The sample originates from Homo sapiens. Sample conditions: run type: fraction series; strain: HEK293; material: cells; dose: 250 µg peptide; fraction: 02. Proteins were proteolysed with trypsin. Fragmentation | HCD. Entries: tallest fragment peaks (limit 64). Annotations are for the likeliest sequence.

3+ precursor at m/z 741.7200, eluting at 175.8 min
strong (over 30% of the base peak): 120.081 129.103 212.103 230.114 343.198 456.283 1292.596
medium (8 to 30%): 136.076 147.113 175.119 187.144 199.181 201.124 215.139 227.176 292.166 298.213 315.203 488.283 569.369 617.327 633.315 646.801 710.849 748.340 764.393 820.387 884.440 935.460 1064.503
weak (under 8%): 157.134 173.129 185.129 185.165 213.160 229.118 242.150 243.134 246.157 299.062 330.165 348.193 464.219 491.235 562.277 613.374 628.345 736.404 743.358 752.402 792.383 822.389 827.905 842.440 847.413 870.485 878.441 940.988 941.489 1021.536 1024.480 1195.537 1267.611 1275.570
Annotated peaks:
175.119,y1 +R
246.157,y2 +A
488.283,y4 +EI
617.327,y5 +E
764.393,y6 +F
878.441,y7 +N
935.460,y8 +G
1064.503,y9 +E
1195.537,y10 +M
1292.596,y11 +P
646.801,y11²⁺
710.849,y12²⁺ +K
792.383,y13²⁺ +Y
827.905,y14²⁺ +A
884.440,y15²⁺ +L
940.988,y16²⁺ +L
230.114,b2 +(+43.01)-SV
343.198,b3 +L
456.283,b4 +L
569.369,b5 +L
1275.570,y11-NH3
212.103,b2-H2O
315.203,a3
157.134,int. LA-CO
185.129,int. LA
185.165,int. VL-CO
199.181,int. LL-CO
213.160,int. VL
215.139,int. EI-CO
227.176,int. LL
243.134,int. EI
292.166,int. YK
298.213,int. LLA
348.193,int. LAY
120.081,immonium F
136.076,immonium Y
941.489,y16²⁺ M+1
Candidate: (+43.01)-SVLLLAYKPMEGNFEEIAR [confident, 99%]
Modified residues: carbamylation on the N-terminus; Mass error: -1.1 ppm; Explained intensity: 74%; Bond coverage: 16 of 18; From protein: DNA damage-binding protein 1 (DDB1, Q16531); Species: Homo sapiens; Precursor neutral mass: 2222.138 Da; Order not fixed by the main ion series: S1-V2, E16-I17